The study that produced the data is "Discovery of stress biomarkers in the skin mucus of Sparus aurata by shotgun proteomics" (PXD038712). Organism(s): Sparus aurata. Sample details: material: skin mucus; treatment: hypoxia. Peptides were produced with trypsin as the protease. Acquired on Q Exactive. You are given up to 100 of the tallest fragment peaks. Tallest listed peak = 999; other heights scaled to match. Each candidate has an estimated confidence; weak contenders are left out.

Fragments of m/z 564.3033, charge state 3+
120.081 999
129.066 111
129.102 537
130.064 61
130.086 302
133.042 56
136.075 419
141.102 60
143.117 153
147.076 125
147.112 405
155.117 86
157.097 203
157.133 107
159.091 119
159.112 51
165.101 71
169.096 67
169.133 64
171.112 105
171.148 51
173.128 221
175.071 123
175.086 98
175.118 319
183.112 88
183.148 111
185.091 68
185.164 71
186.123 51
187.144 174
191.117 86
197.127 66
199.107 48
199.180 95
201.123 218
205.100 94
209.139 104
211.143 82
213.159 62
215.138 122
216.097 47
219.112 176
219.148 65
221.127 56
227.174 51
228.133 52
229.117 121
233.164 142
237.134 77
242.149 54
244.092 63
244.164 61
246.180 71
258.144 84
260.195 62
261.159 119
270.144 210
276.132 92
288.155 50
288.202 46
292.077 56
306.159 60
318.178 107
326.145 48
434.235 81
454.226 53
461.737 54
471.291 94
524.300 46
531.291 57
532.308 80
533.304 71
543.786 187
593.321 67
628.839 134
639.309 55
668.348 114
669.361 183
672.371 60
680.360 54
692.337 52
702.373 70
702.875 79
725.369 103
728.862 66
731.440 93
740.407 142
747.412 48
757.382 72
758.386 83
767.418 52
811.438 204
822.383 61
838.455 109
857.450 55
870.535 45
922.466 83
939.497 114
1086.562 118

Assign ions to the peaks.
m/z 147.112: y1+
m/z 246.180: y2+
m/z 532.308: y5+
m/z 669.361: y6+
m/z 740.407: y7+
m/z 811.438: y8+
m/z 939.497: y9+
m/z 1086.562: y10+
m/z 543.786: y10++
m/z 593.321: y11++
m/z 628.839: y12++
m/z 702.373: y13++
m/z 175.071: b2+
m/z 288.155: b3+
m/z 129.102: y1-H2O+
m/z 130.086: y1-NH3+
m/z 258.144: y5-NH3++
m/z 922.466: y9-NH3+
m/z 461.737: y9-NH3++
m/z 270.144: b3-H2O+
m/z 147.076: a2+
m/z 318.178: internal FAV
m/z 120.081: imm F
m/z 702.875: y13++ 13C

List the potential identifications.
* SSLFAVFQAAHAQSVK (prob. 99%)

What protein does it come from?
DNA replication licensing factor MCM3 (MCM3, A0A671WTF9), residues 758 to 773.

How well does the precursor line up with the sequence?
The calculated m/z equals 564.3019; accordingly, the error equals +2.5 ppm.

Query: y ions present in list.
y1, y2, y5, y6, y7, y8, y9, y10, y11, y12 and y13.

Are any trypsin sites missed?
No missed sites.